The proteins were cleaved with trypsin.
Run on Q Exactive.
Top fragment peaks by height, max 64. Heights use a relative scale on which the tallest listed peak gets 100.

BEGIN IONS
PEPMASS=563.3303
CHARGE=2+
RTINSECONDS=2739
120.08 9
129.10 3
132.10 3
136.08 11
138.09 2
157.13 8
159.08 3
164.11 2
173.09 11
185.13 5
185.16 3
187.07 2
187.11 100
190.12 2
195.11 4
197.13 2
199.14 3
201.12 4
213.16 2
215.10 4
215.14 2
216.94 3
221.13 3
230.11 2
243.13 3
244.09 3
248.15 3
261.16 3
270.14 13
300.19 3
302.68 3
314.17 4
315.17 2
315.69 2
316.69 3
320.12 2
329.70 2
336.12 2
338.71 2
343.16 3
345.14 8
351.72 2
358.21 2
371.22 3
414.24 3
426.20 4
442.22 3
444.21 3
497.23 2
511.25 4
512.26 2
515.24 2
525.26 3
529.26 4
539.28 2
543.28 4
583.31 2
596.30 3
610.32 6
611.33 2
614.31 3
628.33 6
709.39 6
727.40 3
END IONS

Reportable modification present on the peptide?
No modification to report.

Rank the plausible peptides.
ALTGADVVVIPA
Chance of being right: 99%

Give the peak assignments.
157.13,a2
159.08,internal TG
185.13,b2
185.16,internal VI-CO
187.07,internal AD
187.11,y2
197.13,internal LT-H2O
199.14,internal VV
213.16,internal VI
215.10,internal DV
215.14,internal LT
230.11,internal TGA
244.09,internal GAD
300.19,y3
314.17,internal DVV
343.16,internal GADV
345.14,internal TGAD
414.24,b5
511.25,b6-H2O
529.26,b6
610.32,b7-H2O
628.33,b7
709.39,b8-H2O
727.40,b8